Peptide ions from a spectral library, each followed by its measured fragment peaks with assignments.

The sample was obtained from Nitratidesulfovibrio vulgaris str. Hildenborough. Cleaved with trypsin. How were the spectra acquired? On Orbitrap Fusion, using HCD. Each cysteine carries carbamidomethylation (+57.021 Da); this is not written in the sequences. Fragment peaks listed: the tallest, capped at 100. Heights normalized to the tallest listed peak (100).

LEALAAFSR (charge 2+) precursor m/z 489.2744
102.055 6 E immonium
104.576 1
104.589 1
110.071 2
110.223 1
116.185 1
120.081 5 F immonium
129.103 6
130.087 1
137.589 1
137.595 1
143.119 5
146.059 1
147.114 6
155.082 2
155.330 1
157.134 8 int AL-CO
158.093 2 y1-NH3
165.510 1
171.114 14
173.093 8 int EA-CO
173.476 8
175.120 8 y1
176.726 1
183.077 1 int EA-H2O
185.129 8 int AL
187.108 1
197.129 3
200.140 1
201.088 6 int EA
202.881 1
215.104 1
215.128 1
215.140 42 a2
218.185 2
219.114 4 int AF
225.161 1
226.119 1
235.109 4 int FS
243.135 48 b2
245.113 1
245.125 3 y2-NH3
254.483 1
256.167 4 int ALA
262.140 15
262.154 1 y2
263.104 5
272.126 5
276.127 1
276.147 1
296.162 3 b3-H2O
300.156 1
300.676 1
314.172 22 b3
327.204 2 int ALAA
328.675 1
334.141 13
360.667 1
362.172 2
367.200 1
375.225 11
385.210 6
391.163 2
391.199 1
392.195 4 y3-NH3
397.658 1
399.262 1
409.222 8 y3
419.195 1
433.210 4
438.237 1
442.242 3
446.262 9
447.224 4
462.238 4
472.224 1
480.258 23 y4
504.248 2
534.272 1 y5-NH3
551.296 48 y5
551.370 1
560.318 4
562.253 1
593.332 19
603.317 5
634.344 2
659.387 2
664.381 29 y6
690.349 1
708.360 29
717.412 2 y7-H2O
718.397 1 y7-NH3
735.418 100 y7
746.417 7
807.430 12
846.448 4 y8-H2O
864.453 63 y8
874.451 1
883.479 5
930.697 1
Est. probability: 99%

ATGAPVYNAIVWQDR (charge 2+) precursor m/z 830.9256
104.493 3
104.548 2
104.558 3
104.580 3
104.584 4
104.588 3
116.162 3
116.187 3
116.192 3
116.196 3
122.631 3
122.731 3
122.736 2
122.742 3
129.103 3
129.741 3
129.851 4
129.857 3
136.076 5 Y immonium
137.602 3
145.098 9 a2
146.044 3
146.075 3
147.866 13
147.871 11
147.876 33
147.882 14
147.887 13
147.897 3
155.082 4 b2-H2O
155.333 3
155.340 4
165.516 3
169.134 28 int PV-CO
173.093 17 b2
173.476 8
175.120 13 y1
176.745 3
178.054 11
189.134 3
189.145 3
197.129 19 int PV
199.109 3
202.703 3
202.860 3
202.872 3
202.886 4
210.026 10
212.104 51 b3-H2O
226.119 4 int GAP
230.115 19 b3
235.300 3
258.109 6
261.157 11
261.383 2
273.157 24 a4
280.113 3
285.156 3
290.146 3 y2
300.664 3
300.688 3
301.151 17 b4
302.136 10
328.619 4
337.152 3
355.198 3
360.193 10 int PVY
370.209 3 a5
398.205 3 b5
418.207 13 y3
440.631 3
474.238 5 int PVYN
497.280 3 b6
545.273 10 int PVYNA
568.139 3
604.288 31 y4
644.262 3
658.360 5 int PVYNAI
680.855 29 y11(2+)
690.365 3
703.356 31 y5
729.367 3
745.389 5
746.389 6
757.431 4
795.690 9
796.027 12
816.439 31 y6
887.479 31 y7
931.475 6
941.145 3
941.264 3
1001.523 35 y8
1059.568 4
1164.583 67 y9
1165.572 19
1263.649 12 y10
1314.468 3
1360.706 100 y11
1590.518 5
Est. probability: 99%

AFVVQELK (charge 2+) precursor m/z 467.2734
104.755 4
104.794 4
104.849 5
104.877 5
104.887 4
104.891 3
104.900 3
104.912 3
104.919 3
110.072 4
110.373 4
110.465 5
110.529 5
110.618 5
116.486 6
116.513 5
116.518 7
116.535 5
116.546 5
120.081 84 F immonium
123.082 5
129.103 9 y1-H2O
130.094 5
130.211 7
130.231 5
138.179 6
143.118 12
146.491 5
147.114 12 y1
155.082 21
165.987 5
165.999 5
166.036 6
166.097 6
166.188 5
169.134 12
173.477 66
173.486 13
175.119 22
189.610 6
189.681 6
189.690 7
189.765 5
191.119 90 a2
203.459 5
203.471 5
203.485 5
203.711 4
217.138 8
218.279 5
218.827 6
218.894 6
219.114 44 b2
219.150 7
228.135 8
234.207 9
235.858 6
236.329 5
243.253 4
255.209 8
255.248 6
255.284 5
255.343 6
258.110 9
260.198 12 y2
274.188 20
286.961 5
301.179 6
301.578 5
327.205 8 int VVQ
329.652 5
357.177 6 int VQE
361.742 5
371.230 7 y3-H2O
389.241 11 y3
403.233 9
410.205 52
417.178 8
441.888 5
441.929 7
442.234 5
456.248 11 int VVQE
499.291 7 y4-H2O
500.273 7 y4-NH3
517.302 22 y4
518.262 8
534.237 5
551.546 6
552.004 7
560.300 8
598.297 26
616.370 57 y5
625.959 6
665.328 11
689.342 8
709.591 5
715.439 50 y6
722.350 100
814.508 7
819.406 39
Est. probability: 99%